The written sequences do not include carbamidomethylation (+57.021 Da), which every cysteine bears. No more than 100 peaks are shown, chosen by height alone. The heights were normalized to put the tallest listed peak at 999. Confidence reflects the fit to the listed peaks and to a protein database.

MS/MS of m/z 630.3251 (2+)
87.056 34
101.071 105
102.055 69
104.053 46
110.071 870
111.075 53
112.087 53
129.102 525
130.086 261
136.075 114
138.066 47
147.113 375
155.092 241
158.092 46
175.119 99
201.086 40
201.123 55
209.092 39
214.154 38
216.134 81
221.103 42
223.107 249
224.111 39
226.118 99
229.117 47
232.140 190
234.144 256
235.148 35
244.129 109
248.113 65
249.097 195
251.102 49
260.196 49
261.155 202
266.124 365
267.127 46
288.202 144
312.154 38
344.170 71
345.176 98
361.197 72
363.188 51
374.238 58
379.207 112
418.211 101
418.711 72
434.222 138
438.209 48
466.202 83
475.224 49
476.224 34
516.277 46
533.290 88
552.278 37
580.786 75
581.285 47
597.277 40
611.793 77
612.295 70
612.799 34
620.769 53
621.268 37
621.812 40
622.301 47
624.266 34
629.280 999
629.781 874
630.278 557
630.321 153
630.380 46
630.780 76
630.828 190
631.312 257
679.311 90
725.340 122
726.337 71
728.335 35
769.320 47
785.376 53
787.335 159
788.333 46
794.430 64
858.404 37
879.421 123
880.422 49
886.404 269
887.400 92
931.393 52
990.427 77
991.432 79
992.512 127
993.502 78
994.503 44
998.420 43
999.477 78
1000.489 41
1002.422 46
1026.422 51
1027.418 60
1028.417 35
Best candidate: VGGDHGTYVINK
Confidence in the match: 99%
PTMs: none
Molecular formula: C55H86N16O18
Precursor error: +4.0 ppm
Explained intensity: 34%
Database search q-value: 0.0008
Source protein: Frataxin, mitochondrial (FXN, A0A671VJA1)
Marked peaks: y1 (147.113) | y2 (261.155) | y3 (374.238) | y7 (794.430) | y10++ (552.278) | y11++ (580.786) | b5 (466.202) | b7 (624.266) | b8 (787.335) | b9 (886.404) | b10 (999.477) | y1-NH3 (130.086) | y2-NH3 (244.129) | b8-H2O (769.320) | a2 (129.102) | a5 (438.209) | a9 (858.404) | p-NH3++ (621.812) | p++ (630.321) | imm(N) (87.056) | imm(H) (110.071) | imm(Y) (136.075) | imm(H) isotope (111.075) | y11++ isotope (581.285) | p++ isotope (630.828) | b8 isotope (788.333) | b9 isotope (887.400) | b10 isotope (1000.489)

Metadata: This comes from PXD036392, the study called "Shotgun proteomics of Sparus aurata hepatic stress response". The specimen is from Sparus aurata. The sample: material: liver; trial: overcrowding; time: 54 days. The sample was digested using trypsin. Recorded on Q Exactive.